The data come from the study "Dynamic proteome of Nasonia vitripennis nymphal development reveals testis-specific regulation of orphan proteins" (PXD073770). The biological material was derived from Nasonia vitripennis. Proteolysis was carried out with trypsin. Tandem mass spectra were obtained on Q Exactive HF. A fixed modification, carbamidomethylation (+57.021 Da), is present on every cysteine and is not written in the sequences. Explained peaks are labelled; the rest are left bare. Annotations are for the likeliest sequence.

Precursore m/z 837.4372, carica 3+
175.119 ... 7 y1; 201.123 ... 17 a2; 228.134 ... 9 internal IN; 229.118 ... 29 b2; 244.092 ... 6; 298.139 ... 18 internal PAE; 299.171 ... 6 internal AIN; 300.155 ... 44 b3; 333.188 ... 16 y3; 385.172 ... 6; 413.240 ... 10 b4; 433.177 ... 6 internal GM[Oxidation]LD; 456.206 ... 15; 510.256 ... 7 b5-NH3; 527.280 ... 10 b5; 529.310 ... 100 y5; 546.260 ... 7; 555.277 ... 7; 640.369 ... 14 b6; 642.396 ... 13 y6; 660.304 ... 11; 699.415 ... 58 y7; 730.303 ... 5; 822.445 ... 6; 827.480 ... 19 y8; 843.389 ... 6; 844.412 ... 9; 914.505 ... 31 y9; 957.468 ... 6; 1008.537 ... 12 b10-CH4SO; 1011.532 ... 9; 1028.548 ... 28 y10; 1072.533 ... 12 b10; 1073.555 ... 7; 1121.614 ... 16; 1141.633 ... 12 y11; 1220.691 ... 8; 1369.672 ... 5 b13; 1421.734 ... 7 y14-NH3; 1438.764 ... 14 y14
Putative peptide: DLAINLGM[Oxidation]LDPAELNSQGLPVSAR 99%
Calculated mass: 2509.2846 Da
Bonds covered: 15 of 23
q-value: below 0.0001
From protein: 1-Cys peroxiredoxin (100117827, A0A7M7H1T5)
Protein's organism: Nasonia vitripennis
Neutral mass: 2509.290 Da
Residues the ladder does not order: D1-L2, G7-D10, P11-E13, P20-V21, S22-A23